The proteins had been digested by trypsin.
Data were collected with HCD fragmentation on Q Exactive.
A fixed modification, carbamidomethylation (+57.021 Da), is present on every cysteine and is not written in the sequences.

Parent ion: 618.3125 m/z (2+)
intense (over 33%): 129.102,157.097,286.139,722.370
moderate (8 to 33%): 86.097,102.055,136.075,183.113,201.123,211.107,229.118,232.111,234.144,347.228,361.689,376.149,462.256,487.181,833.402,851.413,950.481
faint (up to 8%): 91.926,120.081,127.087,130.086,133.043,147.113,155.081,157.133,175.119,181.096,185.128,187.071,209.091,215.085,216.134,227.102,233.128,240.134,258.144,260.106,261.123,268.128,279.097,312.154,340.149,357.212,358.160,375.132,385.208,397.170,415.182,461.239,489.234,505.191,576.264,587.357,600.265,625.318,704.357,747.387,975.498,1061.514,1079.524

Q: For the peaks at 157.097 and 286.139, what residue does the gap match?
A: The peaks are 129.042 apart, matching glutamate (E) with residue mass 129.043.

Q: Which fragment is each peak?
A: y1 147.11 | y2 234.14 | y3 347.23 | y4 462.26 | y5 625.32 | y6 722.37 | y6²⁺ 361.69 | y7 851.41 | y8 950.48 | y9 1079.52 | b2 157.10 | b3 286.14 | b4 385.21 | y1-NH3 130.09 | y2-H2O 216.13 | y6-H2O 704.36 | y7-H2O 833.40 | y9-H2O 1061.51 | b3-H2O 268.13 | a2 129.10 | a3 258.14 | a4 357.21 | internal IS-H2O 183.11 | internal IS 201.12 | internal VE-H2O 211.11 | internal Q(deam)P 227.10 | internal VE 229.12 | internal PY-CO 233.13 | internal PY 261.12 | internal YD 279.10 | internal EVQ(deam)-H2O 340.15 | internal EVQ(deam) 358.16 | internal PYD 376.15 | internal VQ(deam)PY 489.23 | internal Q(deam)PYD 505.19 | internal PYDIS 576.26 | L/I immonium 86.10 | E immonium 102.06 | Y immonium 136.08

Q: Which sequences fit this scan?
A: GVEVQ(deam)PYDISK
Reliability: 0.99

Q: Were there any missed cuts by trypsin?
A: Count: 0.